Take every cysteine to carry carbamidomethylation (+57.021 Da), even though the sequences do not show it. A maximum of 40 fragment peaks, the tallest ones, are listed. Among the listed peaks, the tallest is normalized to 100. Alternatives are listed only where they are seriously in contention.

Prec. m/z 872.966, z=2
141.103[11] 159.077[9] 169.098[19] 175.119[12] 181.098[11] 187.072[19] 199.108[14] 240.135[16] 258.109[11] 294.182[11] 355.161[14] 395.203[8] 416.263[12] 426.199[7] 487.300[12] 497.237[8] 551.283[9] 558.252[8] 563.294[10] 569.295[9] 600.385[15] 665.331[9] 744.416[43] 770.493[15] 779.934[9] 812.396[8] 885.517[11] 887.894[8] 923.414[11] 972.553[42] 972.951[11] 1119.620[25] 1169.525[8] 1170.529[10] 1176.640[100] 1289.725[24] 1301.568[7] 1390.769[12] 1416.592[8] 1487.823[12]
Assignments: 141.10 [int AP-CO], 159.08 [a(2)], 169.10 [int AP], 175.12 [y(1)], 181.10 [int PT-H2O], 187.07 [b(2)], 199.11 [int PT], 258.11 [b(3)], 355.16 [b(4)], 416.26 [y(4)], 487.30 [y(5)], 551.28 [b(6)-H2O], 569.30 [b(6)], 600.39 [y(6)], 744.42 [y(15) 2+], 770.49 [y(8)], 779.93 [y(16) 2+], 885.52 [y(9)], 972.55 [y(10)], 1119.62 [y(11)], 1176.64 [y(12)], 1289.73 [y(13)], 1390.77 [y(14)], 1487.82 [y(15)]
ID: GEAPTLGFSDAVLAGLAR, 99%
Mods: none
Chemical formula: C77H125N21O25
Theoretical neutral mass: 1743.9155 Da
Bonds covered: 13 of 17

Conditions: Proteins were digested with trypsin. Analysis was carried out on Q Exactive.